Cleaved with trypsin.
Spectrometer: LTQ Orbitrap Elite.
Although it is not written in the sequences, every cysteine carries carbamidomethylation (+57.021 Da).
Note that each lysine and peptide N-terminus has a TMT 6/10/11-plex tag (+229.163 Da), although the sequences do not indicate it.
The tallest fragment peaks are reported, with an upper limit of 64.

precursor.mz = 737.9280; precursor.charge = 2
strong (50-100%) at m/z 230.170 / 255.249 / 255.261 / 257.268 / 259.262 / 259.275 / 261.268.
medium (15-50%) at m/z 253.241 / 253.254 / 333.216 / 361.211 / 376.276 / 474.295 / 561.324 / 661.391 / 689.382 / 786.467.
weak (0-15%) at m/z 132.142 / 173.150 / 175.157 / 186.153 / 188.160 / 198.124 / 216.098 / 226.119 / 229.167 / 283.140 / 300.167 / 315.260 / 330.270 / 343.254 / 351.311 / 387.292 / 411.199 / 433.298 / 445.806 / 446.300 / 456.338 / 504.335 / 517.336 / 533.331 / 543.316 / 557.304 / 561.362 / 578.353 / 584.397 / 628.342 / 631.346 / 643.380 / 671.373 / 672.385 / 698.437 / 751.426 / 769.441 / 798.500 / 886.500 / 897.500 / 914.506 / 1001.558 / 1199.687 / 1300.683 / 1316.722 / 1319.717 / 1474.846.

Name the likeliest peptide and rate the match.
MISQPQGQK
Estimated probability: 0.99
Lower-ranked matches: none

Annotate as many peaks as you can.
230.170	whole tag
283.140	internal PQG
333.216	a1
361.211	b1
376.276	y1
411.199	internal QPQG
446.300	a2
474.295	b2
504.335	y2
533.331	a3
543.316	b3-H2O
561.324	b3
561.362	y3
661.391	a4
671.373	b4-H2O
672.385	y4-NH3
689.382	b4
769.441	y5-NH3
786.467	y5
886.500	a6
897.500	y6-NH3
914.506	b6
1001.558	y7
1474.846	precursor

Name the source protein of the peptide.
Leucine-rich PPR motif-containing protein, mitochondrial (MGAL_10B060224, A0A8B6CJW3), residues 251 to 259.

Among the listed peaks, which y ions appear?
y1, y2, y3, y5 and y7.